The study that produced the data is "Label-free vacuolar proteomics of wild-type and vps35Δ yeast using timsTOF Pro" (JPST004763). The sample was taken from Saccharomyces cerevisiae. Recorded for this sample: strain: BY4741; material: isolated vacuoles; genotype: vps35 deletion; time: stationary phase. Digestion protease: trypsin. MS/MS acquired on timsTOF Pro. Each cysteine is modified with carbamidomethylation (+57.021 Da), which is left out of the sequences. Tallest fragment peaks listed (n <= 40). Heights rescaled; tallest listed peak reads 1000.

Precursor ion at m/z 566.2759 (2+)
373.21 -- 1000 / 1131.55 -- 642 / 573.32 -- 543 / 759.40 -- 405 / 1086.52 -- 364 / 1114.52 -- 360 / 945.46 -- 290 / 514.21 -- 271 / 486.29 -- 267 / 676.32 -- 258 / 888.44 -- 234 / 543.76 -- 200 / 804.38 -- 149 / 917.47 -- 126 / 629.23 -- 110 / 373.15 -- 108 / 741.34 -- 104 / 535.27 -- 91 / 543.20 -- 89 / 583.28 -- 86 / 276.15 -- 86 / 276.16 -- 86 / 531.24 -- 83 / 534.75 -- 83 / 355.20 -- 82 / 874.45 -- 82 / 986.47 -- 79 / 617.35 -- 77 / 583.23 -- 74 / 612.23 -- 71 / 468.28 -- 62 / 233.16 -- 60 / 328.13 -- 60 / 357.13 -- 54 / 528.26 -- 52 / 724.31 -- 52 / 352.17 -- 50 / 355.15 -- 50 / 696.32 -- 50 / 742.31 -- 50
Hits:
- WGEWSLPEK [firm]
Chemical formula: C54H74N12O15
Mass error: -2.1 ppm
Backbone bonds with an ion: 7 of 8
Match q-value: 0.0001
Organism: Saccharomyces cerevisiae
Order not shown by the fragments: E8-K9
Ion assignments:
y2: 276.15
y3: 373.21
y4: 486.29
y5: 573.32
y6: 759.40
y7: 888.44
y8: 945.46
b3: 373.15
y3-H2O: 355.20
y4-H2O: 468.28
b6-H2O: 741.34
precursor: 1131.55